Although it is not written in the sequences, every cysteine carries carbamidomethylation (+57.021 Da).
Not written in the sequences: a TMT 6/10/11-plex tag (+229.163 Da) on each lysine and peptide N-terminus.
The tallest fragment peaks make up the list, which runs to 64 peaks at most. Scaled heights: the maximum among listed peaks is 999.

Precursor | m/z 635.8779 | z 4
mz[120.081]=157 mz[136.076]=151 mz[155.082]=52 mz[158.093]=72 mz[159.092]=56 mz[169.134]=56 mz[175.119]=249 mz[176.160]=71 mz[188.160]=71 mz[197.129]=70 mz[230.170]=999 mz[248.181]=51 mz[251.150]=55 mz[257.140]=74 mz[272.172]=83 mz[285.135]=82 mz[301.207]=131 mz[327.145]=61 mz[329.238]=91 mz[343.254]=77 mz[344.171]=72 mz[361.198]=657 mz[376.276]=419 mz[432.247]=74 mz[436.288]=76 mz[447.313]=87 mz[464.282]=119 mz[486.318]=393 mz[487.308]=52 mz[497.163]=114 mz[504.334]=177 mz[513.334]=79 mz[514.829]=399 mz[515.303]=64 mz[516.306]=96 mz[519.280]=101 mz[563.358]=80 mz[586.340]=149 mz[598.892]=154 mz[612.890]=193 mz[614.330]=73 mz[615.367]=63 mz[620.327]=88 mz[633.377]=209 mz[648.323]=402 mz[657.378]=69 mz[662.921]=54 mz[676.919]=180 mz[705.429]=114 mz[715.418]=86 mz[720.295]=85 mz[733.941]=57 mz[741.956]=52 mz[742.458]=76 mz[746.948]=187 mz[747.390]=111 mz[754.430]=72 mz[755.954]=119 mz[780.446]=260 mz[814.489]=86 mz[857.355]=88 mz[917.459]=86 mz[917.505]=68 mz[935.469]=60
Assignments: y1 at 376.28 | y2 at 504.33 | y3 at 633.38 | y4 at 780.45 | y5 at 917.51 | b1 at 329.24 | b5++ at 486.32 | b6++ at 514.83 | b7++ at 563.36 | b8++ at 612.89 | b9++ at 676.92 | b10++ at 705.43 | b11++ at 755.95 | y2-NH3 at 487.31 | y3-H2O at 615.37 | b11-H2O++ at 746.95 | F immonium at 120.08 | cleaved tag at 230.17
Sequence: VLKGDGPVQGTIHFEQK (prob. 99%)
Error: +3.7 ppm
Bond coverage: 13 of 16
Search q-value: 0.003
Protein match: Superoxide dismutase [Cu-Zn] (Sod1, P08228)
Position in protein: 8-24
Organism: Mus musculus
Precursor neutral mass: 2539.482 Da
Order not fixed by the main ion series: L2-D5

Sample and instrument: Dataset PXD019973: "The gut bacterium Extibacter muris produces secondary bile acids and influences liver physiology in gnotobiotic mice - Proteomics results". In terms of species, the sample is from Mus musculus. The sample: material: liver. The peptides come from proteins digested with trypsin. Instrument = Q Exactive HF.